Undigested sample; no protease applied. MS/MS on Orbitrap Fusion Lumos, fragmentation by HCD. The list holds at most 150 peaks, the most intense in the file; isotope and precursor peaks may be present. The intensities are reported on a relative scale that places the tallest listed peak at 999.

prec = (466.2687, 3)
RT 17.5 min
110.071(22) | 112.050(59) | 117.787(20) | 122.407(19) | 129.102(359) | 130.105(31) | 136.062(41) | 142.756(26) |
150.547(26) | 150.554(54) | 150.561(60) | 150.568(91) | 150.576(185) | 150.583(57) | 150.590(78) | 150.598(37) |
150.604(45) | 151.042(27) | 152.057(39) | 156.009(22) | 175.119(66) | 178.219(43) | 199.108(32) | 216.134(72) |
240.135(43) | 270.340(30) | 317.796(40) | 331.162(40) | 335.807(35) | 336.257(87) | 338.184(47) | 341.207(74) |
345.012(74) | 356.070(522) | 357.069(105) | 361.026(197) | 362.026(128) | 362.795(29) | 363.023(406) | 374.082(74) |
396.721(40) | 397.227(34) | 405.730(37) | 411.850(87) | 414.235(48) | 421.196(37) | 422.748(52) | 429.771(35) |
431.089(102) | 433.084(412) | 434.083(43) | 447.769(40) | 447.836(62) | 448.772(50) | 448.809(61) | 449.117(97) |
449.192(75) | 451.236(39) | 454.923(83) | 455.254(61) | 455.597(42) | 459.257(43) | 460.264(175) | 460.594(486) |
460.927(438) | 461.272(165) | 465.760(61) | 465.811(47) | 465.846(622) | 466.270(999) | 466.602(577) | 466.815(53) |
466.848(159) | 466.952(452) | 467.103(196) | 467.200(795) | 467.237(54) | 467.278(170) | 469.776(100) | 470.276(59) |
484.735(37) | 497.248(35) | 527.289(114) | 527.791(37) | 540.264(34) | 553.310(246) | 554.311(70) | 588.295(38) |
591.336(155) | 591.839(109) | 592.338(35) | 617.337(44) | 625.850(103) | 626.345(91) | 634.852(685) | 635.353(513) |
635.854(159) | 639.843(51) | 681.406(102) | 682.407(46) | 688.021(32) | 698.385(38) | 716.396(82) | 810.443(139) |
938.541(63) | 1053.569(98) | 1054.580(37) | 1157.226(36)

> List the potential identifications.
1. KSKDKEKSKYR	near certain

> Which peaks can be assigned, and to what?
175.119 is y1, 199.108 is b2-NH3, 216.134 is b2, 331.162 is int(SKD), 338.184 is y2, 341.207 is y5^2, 396.721 is y6-H2O^2, 397.227 is y6-H2O^2 M+1, 405.730 is y6^2, 414.235 is b7-NH3^2, 422.748 is b7^2, 459.257 is b4, 460.264 is p-H2O^3, 460.594 is p-NH3^3, 460.927 is p-NH3^3 M+1, 466.270 is p^3, 466.602 is p^3 M+1, 469.776 is y7^2, 470.276 is y7^2 M+1, 527.289 is y8^2, 527.791 is y8^2 M+1, 553.310 is y4, 554.311 is y4 M+1, 591.336 is y9^2, 591.839 is y9^2 M+1, 592.338 is y9^2 M+2, 625.850 is y10-H2O^2, 634.852 is y10^2, 635.353 is y10^2 M+1, 635.854 is y10^2 M+2, 681.406 is y5, 682.407 is y5 M+1, 698.385 is b6-H2O, 716.396 is b6, 810.443 is y6, 938.541 is y7, 1053.569 is y8, 1054.580 is y8 M+1

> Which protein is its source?
Peptidyl-prolyl cis-trans isomerase-like 4 (PPIL4, Q8WUA2), residues 482 to 492.